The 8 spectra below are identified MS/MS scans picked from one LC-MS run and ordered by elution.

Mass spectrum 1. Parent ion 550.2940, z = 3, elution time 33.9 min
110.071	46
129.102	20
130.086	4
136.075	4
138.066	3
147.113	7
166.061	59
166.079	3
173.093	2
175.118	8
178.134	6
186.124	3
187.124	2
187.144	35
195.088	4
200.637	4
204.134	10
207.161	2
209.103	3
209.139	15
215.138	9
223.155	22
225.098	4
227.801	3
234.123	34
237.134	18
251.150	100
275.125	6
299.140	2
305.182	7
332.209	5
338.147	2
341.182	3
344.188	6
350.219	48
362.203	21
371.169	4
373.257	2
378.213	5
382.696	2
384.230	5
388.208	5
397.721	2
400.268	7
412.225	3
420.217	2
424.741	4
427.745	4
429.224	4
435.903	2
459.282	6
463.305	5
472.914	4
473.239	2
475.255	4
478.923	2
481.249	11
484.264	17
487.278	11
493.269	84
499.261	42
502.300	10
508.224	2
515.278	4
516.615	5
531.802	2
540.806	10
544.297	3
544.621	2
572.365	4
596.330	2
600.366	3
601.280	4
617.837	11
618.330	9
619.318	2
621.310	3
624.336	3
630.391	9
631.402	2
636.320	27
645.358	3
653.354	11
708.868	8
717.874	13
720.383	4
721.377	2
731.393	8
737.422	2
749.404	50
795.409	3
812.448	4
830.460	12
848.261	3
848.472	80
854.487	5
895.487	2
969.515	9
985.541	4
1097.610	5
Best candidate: TLEAHKDSHKEVVR
Match confidence: secure
Labelled peaks: 110.07 -> immonium H, 175.12 -> y1, 187.14 -> a2, 215.14 -> b2, 344.19 -> b3, 373.26 -> y3, 384.23 -> y6 2+, 427.75 -> y7 2+, 435.90 -> y11 3+, 478.92 -> y12 3+, 502.30 -> y4, 516.62 -> y13 3+, 544.30 -> parent-H2O 3+, 544.62 -> parent-NH3 3+, 617.84 -> y10 2+, 630.39 -> y5, 653.35 -> y11 2+, 708.87 -> y12-H2O 2+, 717.87 -> y12 2+, 795.41 -> b7, 854.49 -> y7, 969.52 -> y8, 1097.61 -> y9
Probable co-eluting peptide: IHVLHHGTGK, charge 2, m/z 549.81; its peaks: 147.11 -> y1, 204.13 -> y2, 251.15 -> b2, 305.18 -> y3, 350.22 -> b3, 362.20 -> y4, 463.31 -> b4, 499.26 -> y5, 600.37 -> b5, 636.32 -> y6, 737.42 -> b6, 749.40 -> y7, 848.47 -> y8, 895.49 -> b8, 985.54 -> y9

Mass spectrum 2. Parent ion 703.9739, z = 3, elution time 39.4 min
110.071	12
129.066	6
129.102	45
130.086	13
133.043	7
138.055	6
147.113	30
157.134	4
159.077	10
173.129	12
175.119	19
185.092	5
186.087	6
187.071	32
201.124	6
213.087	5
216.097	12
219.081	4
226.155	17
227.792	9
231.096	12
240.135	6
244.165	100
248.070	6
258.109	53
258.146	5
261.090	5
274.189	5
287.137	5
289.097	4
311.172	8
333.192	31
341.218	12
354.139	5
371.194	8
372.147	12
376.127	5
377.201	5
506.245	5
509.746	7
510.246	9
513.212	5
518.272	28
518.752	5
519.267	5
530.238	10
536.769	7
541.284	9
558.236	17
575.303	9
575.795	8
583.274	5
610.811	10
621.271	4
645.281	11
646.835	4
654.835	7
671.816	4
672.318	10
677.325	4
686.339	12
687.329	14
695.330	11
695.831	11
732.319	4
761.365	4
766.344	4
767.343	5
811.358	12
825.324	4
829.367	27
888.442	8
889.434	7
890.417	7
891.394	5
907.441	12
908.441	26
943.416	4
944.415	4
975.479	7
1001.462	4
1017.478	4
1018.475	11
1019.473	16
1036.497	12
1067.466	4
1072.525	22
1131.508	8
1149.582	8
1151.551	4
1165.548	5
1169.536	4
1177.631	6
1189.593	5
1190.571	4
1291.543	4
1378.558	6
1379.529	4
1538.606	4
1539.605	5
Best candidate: LSQC[Carbamidomethyl]SC[Carbamidomethyl]STNPSSGQEKDPK
Match confidence: probable
Labelled peaks: 129.10 -> y1-H2O, 130.09 -> y1-NH3, 133.04 -> immonium C(cam), 147.11 -> y1, 173.13 -> a2, 201.12 -> b2, 226.16 -> y2-H2O, 244.17 -> y2, 311.17 -> b3-H2O, 376.13 -> internal SQC[Carbamidomethyl], 536.77 -> y10 2+, 558.24 -> b5-H2O, 811.36 -> y15 2+, 888.44 -> y8, 975.48 -> y9, 1072.53 -> y10, 1169.54 -> y11-NH3

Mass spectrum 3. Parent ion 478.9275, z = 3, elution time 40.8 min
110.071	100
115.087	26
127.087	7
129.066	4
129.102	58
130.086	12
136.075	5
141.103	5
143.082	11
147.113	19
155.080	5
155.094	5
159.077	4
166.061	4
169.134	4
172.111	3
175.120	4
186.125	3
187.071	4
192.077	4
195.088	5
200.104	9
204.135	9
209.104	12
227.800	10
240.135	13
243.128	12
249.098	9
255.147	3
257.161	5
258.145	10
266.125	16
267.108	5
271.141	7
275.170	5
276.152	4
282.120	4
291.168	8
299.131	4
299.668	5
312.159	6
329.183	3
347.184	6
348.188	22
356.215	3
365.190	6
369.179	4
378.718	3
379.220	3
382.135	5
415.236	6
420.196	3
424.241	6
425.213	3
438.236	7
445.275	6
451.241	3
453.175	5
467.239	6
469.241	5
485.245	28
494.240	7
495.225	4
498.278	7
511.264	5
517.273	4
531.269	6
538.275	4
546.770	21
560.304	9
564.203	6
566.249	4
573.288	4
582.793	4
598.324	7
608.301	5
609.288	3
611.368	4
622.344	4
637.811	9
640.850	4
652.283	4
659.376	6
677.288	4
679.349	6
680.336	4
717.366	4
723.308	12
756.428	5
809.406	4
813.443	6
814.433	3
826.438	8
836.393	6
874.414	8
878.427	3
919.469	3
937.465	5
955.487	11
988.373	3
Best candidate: HQVEKGPVDAVQK
Match confidence: secure
Labelled peaks: 110.07 -> immonium H, 129.10 -> y1-H2O, 130.09 -> y1-NH3, 147.11 -> y1, 249.10 -> b2-NH3, 257.16 -> y2-H2O, 258.15 -> y2-NH3, 266.13 -> b2, 275.17 -> y2, 347.18 -> b3-H2O, 365.19 -> b3, 378.72 -> y7 2+, 438.24 -> b8 2+, 445.28 -> y4, 494.24 -> b4, 531.27 -> b10 2+, 560.30 -> y5, 640.85 -> y12-NH3 2+, 659.38 -> y6, 679.35 -> b6, 756.43 -> y7, 813.44 -> y8
Probable co-eluting peptide: AAQAHEDIIHGSGK, charge 3, m/z 478.57; its peaks: 143.08 -> b2, 204.14 -> y2, 271.14 -> b3, 291.17 -> y3, 348.19 -> y4, 485.25 -> y5, 723.31 -> b7, 826.44 -> y8, 836.39 -> b8, 955.49 -> y9

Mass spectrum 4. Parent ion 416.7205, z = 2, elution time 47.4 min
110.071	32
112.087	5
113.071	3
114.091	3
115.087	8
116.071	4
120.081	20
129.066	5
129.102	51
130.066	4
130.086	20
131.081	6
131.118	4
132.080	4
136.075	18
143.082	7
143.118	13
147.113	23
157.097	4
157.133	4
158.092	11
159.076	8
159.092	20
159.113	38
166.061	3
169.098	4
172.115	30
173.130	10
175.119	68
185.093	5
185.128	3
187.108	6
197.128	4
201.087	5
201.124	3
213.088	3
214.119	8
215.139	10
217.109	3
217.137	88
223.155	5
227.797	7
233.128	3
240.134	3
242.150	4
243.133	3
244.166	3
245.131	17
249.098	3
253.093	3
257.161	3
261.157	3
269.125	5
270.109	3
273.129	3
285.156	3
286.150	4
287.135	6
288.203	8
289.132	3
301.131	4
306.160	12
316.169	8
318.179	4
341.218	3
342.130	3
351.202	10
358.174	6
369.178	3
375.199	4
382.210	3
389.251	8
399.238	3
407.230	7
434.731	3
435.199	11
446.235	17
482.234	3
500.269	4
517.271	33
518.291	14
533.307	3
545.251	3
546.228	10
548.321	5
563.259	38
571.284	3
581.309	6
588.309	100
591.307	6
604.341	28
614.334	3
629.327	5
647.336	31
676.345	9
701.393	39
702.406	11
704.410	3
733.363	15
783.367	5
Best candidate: MLAAAAER
Match confidence: secure
Labelled peaks: 112.09 -> immonium R-NH3, 158.09 -> y1-NH3, 175.12 -> y1, 214.12 -> internal AAA, 217.14 -> a2, 245.13 -> b2, 285.16 -> internal AAAA, 286.15 -> y2-H2O, 287.14 -> y2-NH3, 316.17 -> b3, 351.20 -> y7 2+, 358.17 -> y3-NH3, 375.20 -> y3, 446.24 -> y4, 517.27 -> y5, 571.28 -> y6-NH3, 588.31 -> y6, 701.39 -> y7

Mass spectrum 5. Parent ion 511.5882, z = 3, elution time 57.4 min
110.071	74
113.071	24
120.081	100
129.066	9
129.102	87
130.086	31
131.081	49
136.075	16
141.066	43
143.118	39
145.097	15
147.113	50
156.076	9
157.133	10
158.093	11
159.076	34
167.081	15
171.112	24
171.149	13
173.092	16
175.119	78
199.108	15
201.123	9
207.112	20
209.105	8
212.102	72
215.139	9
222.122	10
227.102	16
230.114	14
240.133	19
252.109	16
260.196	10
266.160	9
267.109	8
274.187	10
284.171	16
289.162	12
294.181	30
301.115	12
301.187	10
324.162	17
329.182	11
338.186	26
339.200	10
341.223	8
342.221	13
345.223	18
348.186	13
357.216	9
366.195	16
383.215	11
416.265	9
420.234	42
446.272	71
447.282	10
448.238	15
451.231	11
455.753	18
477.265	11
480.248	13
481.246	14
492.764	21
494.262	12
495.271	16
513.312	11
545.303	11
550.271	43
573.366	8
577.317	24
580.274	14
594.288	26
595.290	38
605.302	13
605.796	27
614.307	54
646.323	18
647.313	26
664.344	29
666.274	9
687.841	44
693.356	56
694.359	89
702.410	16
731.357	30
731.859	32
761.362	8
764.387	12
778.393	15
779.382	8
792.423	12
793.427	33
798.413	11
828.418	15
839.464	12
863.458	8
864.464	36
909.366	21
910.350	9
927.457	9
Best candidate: ASFQDRGPEEQLR
Match confidence: secure
Labelled peaks: 120.08 -> immonium F, 131.08 -> a2, 141.07 -> b2-H2O, 158.09 -> y1-NH3, 159.08 -> b2, 175.12 -> y1, 416.27 -> y3, 492.76 -> y8 2+, 545.30 -> y4, 605.30 -> y10-H2O 2+, 605.80 -> y10-NH3 2+, 614.31 -> y10 2+, 687.84 -> y11 2+, 731.36 -> y12 2+, 731.86 -> y12 2+ 13C, 828.42 -> y7
Probable co-eluting peptide: GTAVVNGEFK, charge 2, m/z 511.27; its peaks: 147.11 -> y1, 230.11 -> b3, 294.18 -> y2, 329.18 -> b4, 480.25 -> y4, 594.29 -> y5, 693.36 -> y6, 792.42 -> y7, 863.46 -> y8

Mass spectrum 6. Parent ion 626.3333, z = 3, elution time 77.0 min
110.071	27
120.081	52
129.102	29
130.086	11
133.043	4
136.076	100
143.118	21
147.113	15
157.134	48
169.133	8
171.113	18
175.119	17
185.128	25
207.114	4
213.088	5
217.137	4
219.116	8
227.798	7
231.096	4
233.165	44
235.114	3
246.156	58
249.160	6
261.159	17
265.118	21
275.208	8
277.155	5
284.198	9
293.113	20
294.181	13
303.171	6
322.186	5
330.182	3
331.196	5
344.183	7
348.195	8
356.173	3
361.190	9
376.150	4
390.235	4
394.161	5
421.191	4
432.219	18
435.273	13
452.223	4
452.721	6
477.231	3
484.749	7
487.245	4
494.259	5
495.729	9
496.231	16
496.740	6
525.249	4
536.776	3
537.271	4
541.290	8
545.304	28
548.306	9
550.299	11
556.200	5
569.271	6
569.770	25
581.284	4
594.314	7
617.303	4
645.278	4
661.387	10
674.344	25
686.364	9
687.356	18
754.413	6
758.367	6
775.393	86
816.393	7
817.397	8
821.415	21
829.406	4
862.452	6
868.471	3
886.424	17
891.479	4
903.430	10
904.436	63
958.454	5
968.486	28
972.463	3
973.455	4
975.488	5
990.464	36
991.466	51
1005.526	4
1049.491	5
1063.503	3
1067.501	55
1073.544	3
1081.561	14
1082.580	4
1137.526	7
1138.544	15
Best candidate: KKLDESIYDVAFHPSK
Match confidence: probable
Labelled peaks: 110.07 -> immonium H, 120.08 -> immonium F, 129.10 -> b2 2+, 130.09 -> y1-NH3, 136.08 -> immonium Y, 147.11 -> y1, 331.20 -> y3, 686.36 -> y6, 1063.50 -> y9
Probable co-eluting peptide: IFSSEHDIFR, charge 2, m/z 625.81; its peaks: 175.12 -> y1, 261.16 -> b2, 322.19 -> y2, 435.27 -> y3, 550.30 -> y4, 687.36 -> y5, 816.39 -> y6, 903.43 -> y7, 990.46 -> y8, 1137.53 -> y9

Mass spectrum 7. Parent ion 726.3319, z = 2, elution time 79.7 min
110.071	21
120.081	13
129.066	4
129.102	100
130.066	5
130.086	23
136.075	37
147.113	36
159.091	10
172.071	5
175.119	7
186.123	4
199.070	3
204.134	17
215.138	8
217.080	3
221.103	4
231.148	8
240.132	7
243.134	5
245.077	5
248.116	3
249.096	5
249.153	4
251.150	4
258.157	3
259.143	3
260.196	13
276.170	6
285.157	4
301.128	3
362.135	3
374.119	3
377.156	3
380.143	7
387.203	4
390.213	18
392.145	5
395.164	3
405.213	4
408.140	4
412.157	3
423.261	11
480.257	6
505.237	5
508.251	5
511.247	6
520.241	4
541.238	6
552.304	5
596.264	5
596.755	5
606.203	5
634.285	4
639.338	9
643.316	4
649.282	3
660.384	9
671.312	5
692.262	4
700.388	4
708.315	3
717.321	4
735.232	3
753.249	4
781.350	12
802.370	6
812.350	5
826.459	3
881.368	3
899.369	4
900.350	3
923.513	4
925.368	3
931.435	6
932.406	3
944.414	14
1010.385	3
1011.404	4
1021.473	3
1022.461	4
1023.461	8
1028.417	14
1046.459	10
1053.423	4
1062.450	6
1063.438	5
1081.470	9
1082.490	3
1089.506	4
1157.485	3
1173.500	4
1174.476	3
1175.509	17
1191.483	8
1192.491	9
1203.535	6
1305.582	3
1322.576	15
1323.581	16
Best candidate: IEQHYFEDWGK
Match confidence: secure
Labelled peaks: 110.07 -> immonium H, 120.08 -> immonium F, 129.10 -> y1-H2O, 130.09 -> y1-NH3, 136.08 -> immonium Y, 147.11 -> y1, 159.09 -> immonium W, 186.12 -> y2-H2O, 204.13 -> y2, 215.14 -> a2, 243.13 -> b2, 377.16 -> internal EQH-H2O, 390.21 -> y3, 392.15 -> internal FED, 395.16 -> internal EQH, 480.26 -> a4, 505.24 -> y4, 508.25 -> b4, 541.24 -> y8 2+, 596.26 -> y9-H2O 2+, 596.76 -> y9-NH3 2+, 634.29 -> y5, 643.32 -> a5, 671.31 -> b5, 717.32 -> parent-H2O 2+, 781.35 -> y6, 944.41 -> y7, 1062.45 -> b8, 1081.47 -> y8

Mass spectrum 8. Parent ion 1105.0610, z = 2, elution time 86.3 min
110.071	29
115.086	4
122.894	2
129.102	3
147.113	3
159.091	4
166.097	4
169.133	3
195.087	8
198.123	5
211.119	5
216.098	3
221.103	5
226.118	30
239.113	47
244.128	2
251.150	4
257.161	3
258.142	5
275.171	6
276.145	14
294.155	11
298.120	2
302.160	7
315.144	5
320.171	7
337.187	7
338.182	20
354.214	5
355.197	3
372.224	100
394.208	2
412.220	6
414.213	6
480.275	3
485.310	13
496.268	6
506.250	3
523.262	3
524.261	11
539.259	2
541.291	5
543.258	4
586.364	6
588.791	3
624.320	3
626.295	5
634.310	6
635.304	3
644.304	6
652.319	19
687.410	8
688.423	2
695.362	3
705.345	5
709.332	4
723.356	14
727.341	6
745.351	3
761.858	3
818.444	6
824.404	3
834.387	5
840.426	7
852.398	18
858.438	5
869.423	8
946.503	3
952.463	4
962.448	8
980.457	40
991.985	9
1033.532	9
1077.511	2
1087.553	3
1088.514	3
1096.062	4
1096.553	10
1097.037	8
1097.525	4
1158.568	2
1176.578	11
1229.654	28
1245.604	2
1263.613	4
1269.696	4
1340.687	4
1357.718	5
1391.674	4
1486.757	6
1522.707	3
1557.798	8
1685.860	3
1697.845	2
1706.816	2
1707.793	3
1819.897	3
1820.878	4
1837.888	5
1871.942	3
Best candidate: HTVWQAEQPVSQMTTLPQK
Match confidence: secure
Labelled peaks: 110.07 -> immonium H, 129.10 -> y1-H2O, 147.11 -> y1, 159.09 -> immonium W, 198.12 -> internal QP-CO, 211.12 -> a2, 216.10 -> internal SQ, 221.10 -> b2-H2O, 226.12 -> internal QP, 239.11 -> b2, 257.16 -> y2-H2O, 258.14 -> y2-NH3, 275.17 -> y2, 315.14 -> internal WQ, 320.17 -> b3-H2O, 338.18 -> b3, 354.21 -> y3-H2O, 355.20 -> y3-NH3, 372.22 -> y3, 412.22 -> internal QPVS, 414.21 -> internal VWQ, 485.31 -> y4, 496.27 -> a4, 506.25 -> b4-H2O, 524.26 -> b4, 539.26 -> b9 2+, 543.26 -> internal PVSQM, 588.79 -> b10 2+, 624.32 -> a5, 634.31 -> b5-H2O, 644.30 -> internal PVSQMT, 652.32 -> b5, 695.36 -> a6, 705.35 -> b6-H2O, 723.36 -> b6, 761.86 -> b13 2+, 818.44 -> y7, 824.40 -> a7, 834.39 -> b7-H2O, 852.40 -> b7, 946.50 -> y8, 952.46 -> a8, 962.45 -> b8-H2O, 980.46 -> b8, 1033.53 -> y9, 1077.51 -> b9, 1096.55 -> parent-NH3 2+, 1158.57 -> b10-H2O, 1176.58 -> b10, 1229.65 -> y11, 1245.60 -> b11-H2O, 1263.61 -> b11, 1340.69 -> y12-NH3, 1357.72 -> y12, 1391.67 -> b12, 1486.76 -> y13, 1522.71 -> b13, 1557.80 -> y14, 1685.86 -> y15, 1837.89 -> b16, 1871.94 -> y16

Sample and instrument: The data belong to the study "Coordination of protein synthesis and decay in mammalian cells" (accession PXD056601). The sample derives from Mus musculus. The proteins had been digested by trypsin. Setup: Orbitrap Exploris 480, HCD.